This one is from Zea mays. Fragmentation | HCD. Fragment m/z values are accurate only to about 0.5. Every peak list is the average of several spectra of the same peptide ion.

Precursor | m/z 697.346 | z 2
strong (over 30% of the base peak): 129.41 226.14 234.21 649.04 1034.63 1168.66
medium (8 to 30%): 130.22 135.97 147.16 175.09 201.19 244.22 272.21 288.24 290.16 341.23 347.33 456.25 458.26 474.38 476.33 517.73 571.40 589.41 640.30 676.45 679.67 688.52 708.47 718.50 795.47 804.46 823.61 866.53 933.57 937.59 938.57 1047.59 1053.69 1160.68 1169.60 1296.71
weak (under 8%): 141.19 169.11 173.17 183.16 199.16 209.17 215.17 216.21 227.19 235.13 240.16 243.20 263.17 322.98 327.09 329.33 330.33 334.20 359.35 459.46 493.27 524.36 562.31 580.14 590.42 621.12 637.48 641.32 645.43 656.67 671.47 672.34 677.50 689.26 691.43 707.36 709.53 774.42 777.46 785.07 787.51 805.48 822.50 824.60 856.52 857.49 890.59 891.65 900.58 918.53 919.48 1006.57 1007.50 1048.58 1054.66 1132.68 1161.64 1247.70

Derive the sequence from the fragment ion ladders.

Precursor m/z 697.346 at 2+ works out to 1392.677 Da neutral mass.

y series read C-terminus first; origin at water plus a proton (19.018):
y1 147.16: +128.14 = K/Q
y2 234.21: +87.05 = S
y3 347.33: +113.12 = L/I
y4 476.33: +129.00 = E
y5 589.41: +113.08 = L/I
y6 676.45: +87.04 = S
y7 823.61: +147.16 = F
y8 938.57: +114.96 = D
y9 1053.69: +115.12 = D
y10 1168.66: +114.97 = D
y11 1296.71: +128.05 = K/Q
Final y -> MH+: 96.97 = P

Take a proton (1.007) as the start and read the b series from the N-terminus:
b2 226.14: +225.13 = a gap that could be K/Q + P
b3 341.23: +115.09 = D
b4 456.25: +115.02 = D
b6 718.50: +262.25 = a gap that could be D + F, or D + M(+15.99), or M + M, or V + Y
b8 918.53: +200.03 = a gap that could be A + E, or C + P, or L/I + S, or T + V
b9 1047.59: +129.06 = E
b10 1160.68: +113.09 = L/I
b11 1247.70: +87.02 = S
Beyond the last b ion, up to the whole peptide (MH+, less water): 127.97 = K/Q

The match is PKDDDFSLELSK (calculated mass 1392.677 Da). The steps do not tell L from I or K from Q, so the letters chosen there are not shown by the ladders.

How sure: 99%
Ions assigned:
147.16 y1
234.21 y2
347.33 y3
476.33 y4
589.41 y5
676.45 y6
823.61 y7
938.57 y8
1053.69 y9
1168.66 y10
1296.71 y11
649.04 y11^2+
226.14 b2
341.23 b3
456.25 b4
718.50 b6
918.53 b8
1047.59 b9
1160.68 b10
1247.70 b11
216.21 y2-H2O
329.33 y3-H2O
330.33 y3-NH3
458.26 y4-H2O
209.17 b2-NH3
900.58 b8-H2O
777.46 a7
571.40 b5 or y5-H2O
688.52 precursor-H2O^2+
590.42 y5 isotope
677.50 y6 isotope
824.60 y7 isotope
1048.58 b9 isotope
1054.66 y9 isotope
1161.64 b10 isotope
1169.60 y10 isotope